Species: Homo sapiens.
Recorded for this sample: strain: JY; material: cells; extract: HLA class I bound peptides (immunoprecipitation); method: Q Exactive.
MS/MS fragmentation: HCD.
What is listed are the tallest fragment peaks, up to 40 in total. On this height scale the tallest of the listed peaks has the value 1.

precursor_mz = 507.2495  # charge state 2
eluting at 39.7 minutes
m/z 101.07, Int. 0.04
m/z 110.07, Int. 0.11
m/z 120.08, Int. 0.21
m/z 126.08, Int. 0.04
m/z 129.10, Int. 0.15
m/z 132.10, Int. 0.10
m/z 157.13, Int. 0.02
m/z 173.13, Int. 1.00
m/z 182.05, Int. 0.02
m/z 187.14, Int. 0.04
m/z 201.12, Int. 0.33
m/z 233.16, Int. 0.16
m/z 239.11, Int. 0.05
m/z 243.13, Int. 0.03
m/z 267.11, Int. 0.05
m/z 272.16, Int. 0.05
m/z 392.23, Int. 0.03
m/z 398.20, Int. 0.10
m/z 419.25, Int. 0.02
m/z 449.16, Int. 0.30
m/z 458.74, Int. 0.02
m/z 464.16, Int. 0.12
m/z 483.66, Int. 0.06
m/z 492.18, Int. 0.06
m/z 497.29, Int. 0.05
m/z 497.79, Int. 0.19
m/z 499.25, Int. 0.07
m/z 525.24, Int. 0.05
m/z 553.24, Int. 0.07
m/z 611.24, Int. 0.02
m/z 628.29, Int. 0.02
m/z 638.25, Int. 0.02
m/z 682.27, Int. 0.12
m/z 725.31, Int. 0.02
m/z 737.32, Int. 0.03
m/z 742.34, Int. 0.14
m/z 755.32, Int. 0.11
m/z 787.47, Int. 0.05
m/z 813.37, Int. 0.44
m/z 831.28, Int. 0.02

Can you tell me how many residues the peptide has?
Residue count: 9.

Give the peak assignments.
{"132.10": "y1 +L", "398.20": "y3 +HQ[Deamidated]", "499.25": "y4 +T", "628.29": "y5 +E", "742.34": "y6 +N", "813.37": "y7 +A", "201.12": "b2 +SL", "272.16": "b3 +A", "243.13": "y2-H2O", "725.31": "y6-NH3", "173.13": "a2", "239.11": "internal TH", "267.11": "internal HQ[Deamidated]", "110.07": "Imm-H"}

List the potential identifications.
{"SLANETHQ[Deamidated]L": "confident"}

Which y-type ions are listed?
y1, y3, y4, y5, y6 and y7.

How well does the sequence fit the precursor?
+1.9 ppm, based on a calculated m/z of 507.2485.

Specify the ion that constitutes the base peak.
The annotation at m/z 173.13 is a2, which stands for the first 2 residues (SL), charge 1+, minus CO.

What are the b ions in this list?
b2 and b3.